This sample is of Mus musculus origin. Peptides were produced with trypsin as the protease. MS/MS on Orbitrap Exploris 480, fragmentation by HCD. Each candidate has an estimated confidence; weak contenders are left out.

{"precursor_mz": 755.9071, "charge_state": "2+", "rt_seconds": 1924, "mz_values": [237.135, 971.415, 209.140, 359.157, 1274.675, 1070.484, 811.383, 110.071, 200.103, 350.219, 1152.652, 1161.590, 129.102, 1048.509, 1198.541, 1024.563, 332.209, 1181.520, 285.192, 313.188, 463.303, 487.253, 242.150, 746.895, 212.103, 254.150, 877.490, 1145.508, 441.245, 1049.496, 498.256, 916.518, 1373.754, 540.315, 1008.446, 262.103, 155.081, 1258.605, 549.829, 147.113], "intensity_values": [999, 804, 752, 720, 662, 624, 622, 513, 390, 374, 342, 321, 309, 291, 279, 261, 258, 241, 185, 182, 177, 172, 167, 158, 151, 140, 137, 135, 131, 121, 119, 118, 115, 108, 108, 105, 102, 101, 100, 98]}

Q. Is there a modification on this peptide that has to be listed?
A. No, none.

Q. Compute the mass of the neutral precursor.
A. 1509.800 Da, found by subtracting 1.00728 from the m/z and multiplying the difference by 2.

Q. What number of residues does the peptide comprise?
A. Residues: 13.

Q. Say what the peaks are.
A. {"y2": 262.103, "y3": 359.157, "y4": 487.253, "y9": 1048.509, "y10": 1161.590, "y11": 1274.675, "y12": 1373.754, "b2": 237.135, "b3": 350.219, "b4": 463.303, "b8": 877.490, "b9": 1024.563, "b10": 1152.652, "b3-H2O": 332.209, "a2": 209.140, "precursor-H2O 2+": 746.895, "internal PN": 212.103, "immonium H": 110.071}

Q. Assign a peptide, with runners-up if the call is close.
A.
1. HVILGTQQFKPNE (prob. 99%)

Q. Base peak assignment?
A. It is b2 at m/z 237.135: the first 2 residues (HV), charge 1+.

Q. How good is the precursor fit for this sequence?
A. The calculated m/z equals 755.9043; accordingly, the error equals +3.8 ppm.

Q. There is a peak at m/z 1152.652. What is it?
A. m/z 1152.652 is assigned as b10, that is, the first 10 residues (HVILGTQQFK), charge 1+.